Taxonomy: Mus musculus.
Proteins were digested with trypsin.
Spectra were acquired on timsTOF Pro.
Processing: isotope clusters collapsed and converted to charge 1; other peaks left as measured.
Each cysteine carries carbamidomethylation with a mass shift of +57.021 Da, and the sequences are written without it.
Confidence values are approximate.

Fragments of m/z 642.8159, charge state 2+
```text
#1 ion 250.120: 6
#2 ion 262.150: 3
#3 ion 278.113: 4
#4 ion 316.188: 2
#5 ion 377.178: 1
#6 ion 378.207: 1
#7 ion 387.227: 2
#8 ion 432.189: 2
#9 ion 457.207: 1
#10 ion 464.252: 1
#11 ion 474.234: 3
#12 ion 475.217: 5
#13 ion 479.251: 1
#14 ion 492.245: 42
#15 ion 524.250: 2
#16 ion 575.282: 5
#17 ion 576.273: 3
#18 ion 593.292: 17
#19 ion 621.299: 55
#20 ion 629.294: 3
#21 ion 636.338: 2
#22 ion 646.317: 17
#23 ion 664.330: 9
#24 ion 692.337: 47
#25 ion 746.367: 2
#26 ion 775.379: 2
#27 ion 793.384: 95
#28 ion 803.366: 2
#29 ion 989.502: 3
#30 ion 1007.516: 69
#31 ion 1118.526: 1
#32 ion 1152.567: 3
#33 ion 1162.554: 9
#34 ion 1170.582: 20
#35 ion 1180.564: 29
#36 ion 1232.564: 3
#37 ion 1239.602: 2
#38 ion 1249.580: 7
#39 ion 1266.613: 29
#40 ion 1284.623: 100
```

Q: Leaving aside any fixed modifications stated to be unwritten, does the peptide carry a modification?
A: Yes, namely hydroxyisobutyrylation on K3.

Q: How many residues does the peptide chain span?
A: Peptide length = 10 residues.

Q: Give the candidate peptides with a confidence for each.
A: NYK(hib)TAPFDSR
Reliability: highly likely
Also possible: none

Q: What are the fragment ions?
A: 262.150 (y2 +SR); 377.178 (y3 +D); 524.250 (y4 +F); 621.299 (y5 +P); 692.337 (y6 +A); 793.384 (y7 +T); 1007.516 (y8 +K(hib)); 1170.582 (y9 +Y); 278.113 (b2 +NY); 492.245 (b3 +K(hib)); 593.292 (b4 +T); 664.330 (b5 +A); 775.379 (y7-H2O); 989.502 (y8-H2O); 1152.567 (y9-H2O); 474.234 (b3-H2O); 475.217 (b3-NH3); 575.282 (b4-H2O); 646.317 (b5-H2O); 250.120 (a2); 464.252 (a3); 636.338 (a5); 1284.623 (precursor); 316.188 (K(hib)T internal); 387.227 (K(hib)TA internal); 479.251 (YK(hib)T internal)

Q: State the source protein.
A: Cytochrome c oxidase subunit 6B1 (Cox6b1, P56391), residues 11 to 20.

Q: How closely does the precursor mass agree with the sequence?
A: Since the calculated m/z is 642.8146, the error works out to +2.0 ppm.

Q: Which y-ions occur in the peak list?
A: y2, y3, y4, y5, y6, y7, y8 and y9.